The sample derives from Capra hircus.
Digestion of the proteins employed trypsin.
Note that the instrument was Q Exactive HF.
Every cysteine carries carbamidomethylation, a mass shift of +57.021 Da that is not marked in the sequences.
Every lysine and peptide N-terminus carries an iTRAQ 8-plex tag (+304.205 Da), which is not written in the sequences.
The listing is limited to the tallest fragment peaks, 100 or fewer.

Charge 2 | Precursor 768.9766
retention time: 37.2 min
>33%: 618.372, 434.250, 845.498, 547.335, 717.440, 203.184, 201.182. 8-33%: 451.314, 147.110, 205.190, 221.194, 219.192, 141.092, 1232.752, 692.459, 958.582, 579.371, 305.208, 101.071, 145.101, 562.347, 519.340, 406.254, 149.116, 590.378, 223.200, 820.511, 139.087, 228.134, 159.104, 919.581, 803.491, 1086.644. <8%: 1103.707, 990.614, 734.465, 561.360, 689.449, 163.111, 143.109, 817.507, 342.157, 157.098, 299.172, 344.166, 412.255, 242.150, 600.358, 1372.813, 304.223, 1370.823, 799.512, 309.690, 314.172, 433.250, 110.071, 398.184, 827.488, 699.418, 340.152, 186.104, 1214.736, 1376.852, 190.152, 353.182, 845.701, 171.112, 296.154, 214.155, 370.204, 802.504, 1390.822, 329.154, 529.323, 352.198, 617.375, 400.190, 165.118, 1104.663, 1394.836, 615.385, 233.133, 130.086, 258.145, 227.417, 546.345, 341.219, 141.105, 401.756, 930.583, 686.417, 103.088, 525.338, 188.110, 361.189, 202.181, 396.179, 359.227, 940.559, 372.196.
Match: ELAVQIQK
Probability: 0.99
Molecular formula: C55[13C]14H121N17[15N]2O19
Theoretical neutral mass: 1535.9497 Da
Precursor error: -7.2 ppm
Matched intensity: 59%
Bonds covered: 7 of 7
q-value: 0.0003
Residues whose order the peaks leave open: none
Explained peaks: {"y1": 451.314, "y2": 579.371, "y3": 692.459, "y4": 820.511, "y5": 919.581, "y6": 990.614, "y7": 1103.707, "b1": 434.250, "b2": 547.335, "b3": 618.372, "b4": 717.440, "b5": 845.498, "b6": 958.582, "b7": 1086.644, "y2-H2O": 561.360, "y2-NH3": 562.347, "y4-H2O": 802.504, "y4-NH3": 803.491, "b2-H2O": 529.323, "b3-H2O": 600.358, "b5-H2O": 827.488, "a1": 406.254, "a2": 519.340, "a3": 590.378, "a4": 689.449, "a5": 817.507, "a6": 930.583, "internal-AV": 171.112, "internal-QI-CO": 214.155, "internal-VQ": 228.134, "internal-QI": 242.150, "internal-QIQ": 370.204, "internal-LAVQ": 412.255, "Imm-Q": 101.071, "tag ion": 305.208}